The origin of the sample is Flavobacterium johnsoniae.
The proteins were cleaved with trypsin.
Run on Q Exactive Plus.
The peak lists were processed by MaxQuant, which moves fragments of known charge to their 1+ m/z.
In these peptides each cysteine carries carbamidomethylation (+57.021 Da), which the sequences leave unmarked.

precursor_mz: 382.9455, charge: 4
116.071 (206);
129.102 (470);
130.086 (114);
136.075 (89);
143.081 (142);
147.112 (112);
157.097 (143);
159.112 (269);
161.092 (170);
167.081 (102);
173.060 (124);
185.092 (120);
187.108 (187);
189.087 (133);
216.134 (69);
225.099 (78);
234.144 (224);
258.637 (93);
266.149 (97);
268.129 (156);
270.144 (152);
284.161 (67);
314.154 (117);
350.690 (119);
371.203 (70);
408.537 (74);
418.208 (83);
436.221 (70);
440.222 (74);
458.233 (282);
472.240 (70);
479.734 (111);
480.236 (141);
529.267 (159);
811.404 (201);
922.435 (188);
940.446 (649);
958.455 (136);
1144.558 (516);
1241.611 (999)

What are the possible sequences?
VSTPSVEENKSHSK (very strong)

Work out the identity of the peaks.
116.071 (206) ?;
129.102 (470) y1-H2O;
130.086 (114) y1-NH3;
136.075 (89) ?;
143.081 (142) ?;
147.112 (112) y1;
157.097 (143) PS-CO internal;
159.112 (269) a2;
161.092 (170) ST-CO internal;
167.081 (102) PS-H2O internal;
173.060 (124) ?;
185.092 (120) PS internal;
187.108 (187) b2;
189.087 (133) ST internal;
216.134 (69) y2-H2O;
225.099 (78) SH internal;
234.144 (224) y2;
258.637 (93) ?;
266.149 (97) PSV-H2O internal;
268.129 (156) ?;
270.144 (152) b3-H2O;
284.161 (67) PSV internal;
314.154 (117) ?;
350.690 (119) y6++;
371.203 (70) y3;
408.537 (74) ?;
418.208 (83) ?;
436.221 (70) ?;
440.222 (74) y4-H2O;
458.233 (282) y4;
472.240 (70) b5;
479.734 (111) y8++;
480.236 (141) ?;
529.267 (159) y9++;
811.404 (201) y7-H2O;
922.435 (188) ?;
940.446 (649) y8-H2O;
958.455 (136) y8;
1144.558 (516) y10;
1241.611 (999) y11